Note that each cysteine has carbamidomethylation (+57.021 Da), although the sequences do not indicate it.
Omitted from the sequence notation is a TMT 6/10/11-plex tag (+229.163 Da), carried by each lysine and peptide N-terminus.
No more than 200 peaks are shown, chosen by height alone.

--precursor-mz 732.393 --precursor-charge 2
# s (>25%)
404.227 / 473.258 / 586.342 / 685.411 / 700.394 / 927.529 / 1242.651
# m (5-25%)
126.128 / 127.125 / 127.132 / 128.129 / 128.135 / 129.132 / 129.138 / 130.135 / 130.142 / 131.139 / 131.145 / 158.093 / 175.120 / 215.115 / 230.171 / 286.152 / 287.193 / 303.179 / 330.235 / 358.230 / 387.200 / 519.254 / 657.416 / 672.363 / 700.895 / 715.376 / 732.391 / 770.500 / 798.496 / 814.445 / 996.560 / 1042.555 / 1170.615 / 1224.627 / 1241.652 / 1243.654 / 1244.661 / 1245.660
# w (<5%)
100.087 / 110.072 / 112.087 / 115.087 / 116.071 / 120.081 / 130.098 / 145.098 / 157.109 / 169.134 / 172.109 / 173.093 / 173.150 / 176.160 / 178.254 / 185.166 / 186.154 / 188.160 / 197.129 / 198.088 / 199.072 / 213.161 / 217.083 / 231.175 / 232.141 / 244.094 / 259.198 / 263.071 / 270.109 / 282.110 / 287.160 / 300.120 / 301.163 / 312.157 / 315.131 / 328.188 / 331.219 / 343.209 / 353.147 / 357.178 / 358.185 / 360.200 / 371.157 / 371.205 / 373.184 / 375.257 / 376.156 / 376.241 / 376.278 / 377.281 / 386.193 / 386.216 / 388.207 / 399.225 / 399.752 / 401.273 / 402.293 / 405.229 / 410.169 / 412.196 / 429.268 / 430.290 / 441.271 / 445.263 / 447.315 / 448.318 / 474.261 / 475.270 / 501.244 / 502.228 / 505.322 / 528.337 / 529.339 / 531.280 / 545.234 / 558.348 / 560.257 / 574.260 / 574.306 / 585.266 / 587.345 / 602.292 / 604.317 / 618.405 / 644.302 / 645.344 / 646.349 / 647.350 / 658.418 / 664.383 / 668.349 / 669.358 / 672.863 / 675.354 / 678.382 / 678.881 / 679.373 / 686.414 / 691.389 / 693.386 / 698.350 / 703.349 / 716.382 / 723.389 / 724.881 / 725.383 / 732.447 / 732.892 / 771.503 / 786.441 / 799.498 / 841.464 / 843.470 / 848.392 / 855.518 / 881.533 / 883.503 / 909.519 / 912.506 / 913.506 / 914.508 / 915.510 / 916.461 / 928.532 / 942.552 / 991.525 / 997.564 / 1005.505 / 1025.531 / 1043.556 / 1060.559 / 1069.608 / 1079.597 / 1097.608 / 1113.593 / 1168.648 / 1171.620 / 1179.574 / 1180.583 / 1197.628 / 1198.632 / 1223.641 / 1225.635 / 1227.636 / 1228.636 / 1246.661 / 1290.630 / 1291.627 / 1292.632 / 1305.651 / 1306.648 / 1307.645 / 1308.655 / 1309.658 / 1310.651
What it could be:
- GADLVIM(+15.99)DTAGR (prob. 99%)
PTMs: oxidation on M7
Elemental formula: C58[13C]4H107N16[15N]O21S
Monoisotopic mass: 1462.7653 Da
Intensity explained: 73%
Protein match: Signal recognition particle receptor FtsY (ftsY, B8FRM3)
Protein positions: 191-202
Protein's organism: Desulfitobacterium hafniense
Order taken from the database: none
Interpreted peaks: 112.09 R-NH3 immonium; 126.13 reporter; 127.13 reporter; 127.13 reporter; 128.13 reporter; 128.14 reporter; 129.13 reporter; 129.14 reporter; 130.14 reporter; 130.14 reporter; 131.14 reporter; 131.15 reporter; 145.10 int. TA-CO; 157.11 y1-H2O; 158.09 y1-NH3; 173.09 int. TA; 175.12 y1; 185.17 int. LV-CO; 199.07 int. DT-H2O; 213.16 int. LV; 215.12 y2-NH3; 217.08 int. DT; 230.17 whole tag; 231.18 whole tag iso1; 232.14 y2; 259.20 a1; 263.07 int. M(+15.99)D; 286.15 y3-NH3; 287.19 b1; 303.18 y3; 328.19 int. DLV; 330.24 a2; 358.23 b2; 376.16 int. IM(+15.99)D; 386.22 y4-H2O; 387.20 y4-NH3; 388.21 y4-NH3 iso1; 399.23 int. ADLV; 404.23 y4; 405.23 y4 iso1; 441.27 int. DLVI; 445.26 a3; 473.26 b3; 474.26 b3 iso1; 501.24 y5-H2O; 502.23 y5-NH3; 519.25 y5; 558.35 a4; 586.34 b4; 587.35 b4 iso1; 602.29 y6-CH4SO; 657.42 a5; 658.42 a5 iso1; 685.41 b5; 686.41 b5 iso1; 700.39 prec-CH4SO++; 700.90 prec-CH4SO++ iso1; 715.38 y7-CH4SO; 716.38 y7-CH4SO iso1; 723.39 prec-H2O++; 732.39 prec++; 732.89 prec++ iso1; 770.50 a6; 771.50 a6 iso1; 798.50 b6; 799.50 b6 iso1; 814.45 y8-CH4SO; 881.53 b7-CH4SO; 927.53 b7-H2O; 928.53 b7-H2O iso1; 991.53 y9; 996.56 b8-CH4SO; 997.56 b8-CH4SO iso1; 1042.56 b8-H2O; 1043.56 b8-H2O iso1; 1060.56 b8; 1097.61 b9-CH4SO; 1113.59 y11-CH4SO; 1168.65 b10-CH4SO

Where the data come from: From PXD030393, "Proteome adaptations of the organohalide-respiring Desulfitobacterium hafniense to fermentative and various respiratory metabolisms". Sample: Desulfitobacterium hafniense DCB-2. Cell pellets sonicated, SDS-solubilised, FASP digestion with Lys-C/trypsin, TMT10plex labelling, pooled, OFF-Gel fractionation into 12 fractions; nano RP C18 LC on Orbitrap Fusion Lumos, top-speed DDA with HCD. Proteins were proteolysed with trypsin. The instrument in this experiment was Orbitrap Fusion Lumos; ions were fragmented by HCD.